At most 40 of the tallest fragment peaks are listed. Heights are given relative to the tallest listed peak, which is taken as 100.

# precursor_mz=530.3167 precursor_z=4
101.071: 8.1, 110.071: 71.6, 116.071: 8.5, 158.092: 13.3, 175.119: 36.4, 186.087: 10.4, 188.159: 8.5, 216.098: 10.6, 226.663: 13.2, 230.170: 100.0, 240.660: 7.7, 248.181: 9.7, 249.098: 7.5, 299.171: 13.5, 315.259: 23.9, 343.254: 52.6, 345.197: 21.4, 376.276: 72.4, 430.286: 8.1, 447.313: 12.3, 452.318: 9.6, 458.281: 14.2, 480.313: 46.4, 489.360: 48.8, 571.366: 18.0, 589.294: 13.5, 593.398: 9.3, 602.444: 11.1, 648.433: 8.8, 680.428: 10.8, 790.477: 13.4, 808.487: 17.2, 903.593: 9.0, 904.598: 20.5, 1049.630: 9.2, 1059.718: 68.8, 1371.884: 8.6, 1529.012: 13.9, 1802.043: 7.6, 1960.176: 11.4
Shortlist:
1. [+229.1629]-LHISQLQHENSILK[+229.1629] [99%]
Error: +0.7 ppm | Cleavages seen: 9 of 13 | Source protein: Dynactin subunit 1 (DCTN1, Q14203) | Protein positions: 1102-1115 | Observed mass: 2117.238 Da | Residues whose order the peaks leave open: L6-Q7, H8-S11
Explained peaks:
- 376.276: y1
- 489.360: y2
- 602.444: y3
- 343.254: b1
- 480.313: b2
- 240.660: b2++
- 593.398: b3
- 680.428: b4
- 808.487: b5
- 1049.630: b7
- 790.477: b5-H2O
- 315.259: a1
- 452.318: a2
- 216.098: int(SQ)
- 101.071: imm(Q)
- 110.071: imm(H)
- 230.170: tag ion

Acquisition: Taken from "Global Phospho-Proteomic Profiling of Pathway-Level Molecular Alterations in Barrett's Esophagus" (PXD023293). Organism(s): Homo sapiens. Conditions of this sample: material: esophageal biopsy; multiplexed: Barrett's esophagus, paired adjacent normal and non-Barrett's control biopsies. Protease used: trypsin. The instrument in this experiment was Q Exactive HF-X. Processing: isotope clusters collapsed and converted to charge 1; other peaks left as measured.